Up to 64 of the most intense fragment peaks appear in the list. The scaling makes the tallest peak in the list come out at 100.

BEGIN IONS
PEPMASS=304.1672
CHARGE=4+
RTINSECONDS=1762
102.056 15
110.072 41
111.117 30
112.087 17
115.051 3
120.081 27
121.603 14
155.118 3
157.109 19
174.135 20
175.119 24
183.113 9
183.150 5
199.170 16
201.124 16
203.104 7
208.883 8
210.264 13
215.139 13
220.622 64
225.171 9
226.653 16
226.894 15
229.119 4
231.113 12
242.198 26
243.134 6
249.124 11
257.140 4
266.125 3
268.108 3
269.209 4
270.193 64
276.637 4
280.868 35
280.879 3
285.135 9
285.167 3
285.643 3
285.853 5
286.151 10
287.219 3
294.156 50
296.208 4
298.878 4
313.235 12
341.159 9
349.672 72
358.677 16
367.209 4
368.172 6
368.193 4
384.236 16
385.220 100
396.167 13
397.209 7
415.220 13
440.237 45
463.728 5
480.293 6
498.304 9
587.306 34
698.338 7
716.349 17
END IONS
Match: RLDLEFHQR
Match confidence: 99%
Alternative assignments: none close
PTMs: none; Chemical formula: C53H84N18O15; Share of listed intensity explained: 70%; Bonds covered: 6 of 8; Protein: Zinc finger protein 221 (ZNF221, Q9UK13)
Peak identities: Imm-E = 102.056; Imm-H = 110.072; Imm-R-NH3 = 112.087; Imm-F = 120.081; y1-H2O+ = 157.109; y1+ = 175.119; internal LD-CO = 201.124; internal LE-CO = 215.139; y3++ = 220.622; internal LD = 229.119; a2+ = 242.198; internal LE = 243.134; internal FH-CO = 257.140; internal HQ = 266.125; b2+ = 270.193; internal FH = 285.135; y2-H2O+ = 285.167; y4-NH3++ = 285.643; y2-NH3+ = 286.151; y4++ = 294.156; y5-H2O++ = 349.672; y5++ = 358.677; b3-H2O+ = 367.209; b3-NH3+ = 368.193; b3+ = 385.220; y6++ = 415.220; y3+ = 440.237; y7-H2O++ = 463.728; b4-H2O+ = 480.293; b4+ = 498.304; y4+ = 587.306; y5-H2O+ = 698.338; y5+ = 716.349

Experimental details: Species sampled: Homo sapiens. Sample conditions: strain: U2OS; material: cells; method: Q Exactive HF; fraction: F4. Proteolysis: trypsin. Fragmentation was carried out by HCD.